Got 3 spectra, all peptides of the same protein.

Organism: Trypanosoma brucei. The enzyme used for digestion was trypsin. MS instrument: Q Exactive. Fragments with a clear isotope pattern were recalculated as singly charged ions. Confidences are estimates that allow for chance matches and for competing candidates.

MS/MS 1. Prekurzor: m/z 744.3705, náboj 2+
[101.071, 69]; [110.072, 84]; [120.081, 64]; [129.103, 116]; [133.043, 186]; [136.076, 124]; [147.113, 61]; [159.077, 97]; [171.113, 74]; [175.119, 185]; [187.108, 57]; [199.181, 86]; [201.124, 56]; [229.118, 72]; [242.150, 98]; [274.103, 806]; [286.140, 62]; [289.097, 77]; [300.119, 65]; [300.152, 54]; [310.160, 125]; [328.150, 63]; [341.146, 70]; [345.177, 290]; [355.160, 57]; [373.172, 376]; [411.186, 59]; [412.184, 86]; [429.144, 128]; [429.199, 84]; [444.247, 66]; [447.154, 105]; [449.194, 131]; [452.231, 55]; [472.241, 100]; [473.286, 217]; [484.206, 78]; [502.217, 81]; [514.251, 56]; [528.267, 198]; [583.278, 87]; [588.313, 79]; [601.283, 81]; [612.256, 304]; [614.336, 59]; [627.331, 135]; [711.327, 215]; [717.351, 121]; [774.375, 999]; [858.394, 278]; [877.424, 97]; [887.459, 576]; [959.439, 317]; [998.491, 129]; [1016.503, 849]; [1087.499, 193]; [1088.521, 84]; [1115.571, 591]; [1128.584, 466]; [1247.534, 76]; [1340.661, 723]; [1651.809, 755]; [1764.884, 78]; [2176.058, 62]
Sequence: TGDVVEIGEDNALR
Confidence: near certain
Fragment annotation: 159.077 = b(2), 171.113 = int(IG), 175.119 = y(1), 201.124 = int(VE-CO), 229.118 = int(VE), 274.103 = b(3), 345.177 = a(4), 355.160 = b(4)-H2O, 373.172 = b(4), 429.199 = int(EIGE), 444.247 = a(5), 472.241 = b(5), 473.286 = y(4), 583.278 = b(6)-H2O, 588.313 = y(5), 601.283 = b(6), 717.351 = y(6), 774.375 = y(7), 887.459 = y(8), 998.491 = y(9)-H2O, 1016.503 = y(9), 1115.571 = y(10)

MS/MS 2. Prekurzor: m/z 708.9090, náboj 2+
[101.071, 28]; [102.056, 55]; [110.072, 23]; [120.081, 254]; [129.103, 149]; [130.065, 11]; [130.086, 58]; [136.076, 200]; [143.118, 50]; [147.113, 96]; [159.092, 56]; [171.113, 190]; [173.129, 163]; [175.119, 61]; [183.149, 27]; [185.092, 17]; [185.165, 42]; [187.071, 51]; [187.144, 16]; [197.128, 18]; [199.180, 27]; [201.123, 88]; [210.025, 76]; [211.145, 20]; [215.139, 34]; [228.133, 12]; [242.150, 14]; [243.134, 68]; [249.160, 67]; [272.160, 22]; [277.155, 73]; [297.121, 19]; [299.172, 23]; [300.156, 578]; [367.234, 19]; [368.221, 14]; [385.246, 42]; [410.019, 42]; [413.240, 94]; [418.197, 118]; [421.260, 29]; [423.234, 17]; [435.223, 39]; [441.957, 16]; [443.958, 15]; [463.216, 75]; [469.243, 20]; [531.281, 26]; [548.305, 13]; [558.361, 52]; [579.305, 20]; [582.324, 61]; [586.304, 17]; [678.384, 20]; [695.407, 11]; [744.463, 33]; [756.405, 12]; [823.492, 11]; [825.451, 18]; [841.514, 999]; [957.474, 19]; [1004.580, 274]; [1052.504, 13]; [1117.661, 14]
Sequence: LGELYPSVGQLLK
Confidence: near certain
Fragment annotation: 101.071 = immonium Q, 102.056 = immonium E, 129.103 = y(1)-H2O, 130.086 = y(1)-NH3, 136.076 = immonium Y, 143.118 = a(2), 147.113 = y(1), 171.113 = b(2), 185.092 = int(PS), 187.071 = int(GE), 215.139 = int(EL-CO), 242.150 = int(QL), 243.134 = int(EL), 249.160 = int(LY-CO), 272.160 = a(3), 277.155 = int(LY), 299.172 = int(GQL), 300.156 = b(3), 385.246 = a(4), 413.240 = b(4), 421.260 = y(8)^2+, 463.216 = int(GELY), 469.243 = int(PSVGQ), 558.361 = y(5), 582.324 = int(PSVGQL), 744.463 = y(7), 841.514 = y(8), 1004.580 = y(9), 1117.661 = y(10)

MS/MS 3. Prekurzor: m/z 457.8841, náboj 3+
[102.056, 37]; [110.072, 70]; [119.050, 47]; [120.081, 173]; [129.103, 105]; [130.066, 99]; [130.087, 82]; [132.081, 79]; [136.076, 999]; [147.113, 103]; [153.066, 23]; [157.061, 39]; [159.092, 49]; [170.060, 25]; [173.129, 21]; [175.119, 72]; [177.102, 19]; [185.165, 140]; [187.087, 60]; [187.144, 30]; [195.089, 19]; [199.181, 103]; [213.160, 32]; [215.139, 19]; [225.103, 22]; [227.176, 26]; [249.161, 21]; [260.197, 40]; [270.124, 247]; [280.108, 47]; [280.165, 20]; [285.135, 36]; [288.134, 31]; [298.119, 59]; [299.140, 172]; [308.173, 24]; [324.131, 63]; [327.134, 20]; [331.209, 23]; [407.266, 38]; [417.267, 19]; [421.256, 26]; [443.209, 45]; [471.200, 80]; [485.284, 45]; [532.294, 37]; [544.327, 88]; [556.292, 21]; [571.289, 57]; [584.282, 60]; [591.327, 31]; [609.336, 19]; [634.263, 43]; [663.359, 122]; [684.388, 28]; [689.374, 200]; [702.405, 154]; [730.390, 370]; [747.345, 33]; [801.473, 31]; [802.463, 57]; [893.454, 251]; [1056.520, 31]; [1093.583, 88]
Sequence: EWYYGEHFLK
Confidence: near certain
Fragment annotation: 102.056 = a(1), 110.072 = immonium H, 120.081 = immonium F, 129.103 = y(1)-H2O, 130.087 = y(1)-NH3, 136.076 = immonium Y, 147.113 = y(1), 159.092 = immonium W, 260.197 = y(2), 285.135 = int(HF), 288.134 = a(2), 298.119 = b(2)-H2O, 299.140 = int(YY-CO), 324.131 = int(GEH), 327.134 = int(YY), 407.266 = y(3), 471.200 = int(GEHF), 544.327 = y(4), 730.390 = y(6), 893.454 = y(7), 1056.520 = y(8)

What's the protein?
Fatty acyl CoA syntetase 1 (Tb09.160.2770, Q38FC0).

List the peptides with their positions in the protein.
EWYYGEHFLK (64-73), LGELYPSVGQLLK (472-484), TGDVVEIGEDNALR (538-551).

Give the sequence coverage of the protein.
Residues covered: 37; residues in the protein: 698; coverage: 5%.